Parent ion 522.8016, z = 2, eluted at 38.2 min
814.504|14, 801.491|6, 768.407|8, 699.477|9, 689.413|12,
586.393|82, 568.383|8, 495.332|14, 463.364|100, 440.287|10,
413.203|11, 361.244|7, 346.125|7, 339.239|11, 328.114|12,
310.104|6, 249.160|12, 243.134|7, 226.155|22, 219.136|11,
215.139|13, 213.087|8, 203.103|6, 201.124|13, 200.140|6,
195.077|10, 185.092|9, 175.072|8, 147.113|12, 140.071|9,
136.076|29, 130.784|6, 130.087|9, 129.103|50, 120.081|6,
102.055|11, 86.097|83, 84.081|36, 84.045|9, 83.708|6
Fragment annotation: {"y1": 147.113, "y3": 361.244, "y5": 586.393, "y6": 699.477, "y7": 814.504, "b3": 346.125, "y1-H2O": 129.103, "y1-NH3": 130.087, "y5-H2O": 568.383, "b2-H2O": 213.087, "b3-H2O": 328.114, "a1": 102.055, "a2": 203.103, "int IPK": 339.239, "int PKIT": 440.287, "imm E-H2O": 84.045, "imm K-NH3": 84.081, "imm L/I": 86.097}
Potential peptides:
1) ETDIPKITK: 99%
Modifications: none
Elemental formula: C46H81N11O16
Calculated mass: 1043.5863 Da
Precursor error: +2.3 ppm
Bonds covered: 5 of 8
Source protein: Centrosomal protein of 295 kDa (CEP295, Q9C0D2)
Location: 2353-2361
Taxon: Homo sapiens
Observed mass: 1043.589 Da
Stretches of unproven order: E1-T2, P5-K6, I7-T8

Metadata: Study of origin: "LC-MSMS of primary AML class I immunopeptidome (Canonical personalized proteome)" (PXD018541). organism=Homo sapiens. Recorded for this sample: material: leukemic blasts; clinical group: acute myeloid leukemia; extract: MHC class I peptides. Proteolytic digestion was not part of the sample preparation. MS/MS acquired on Q Exactive HF.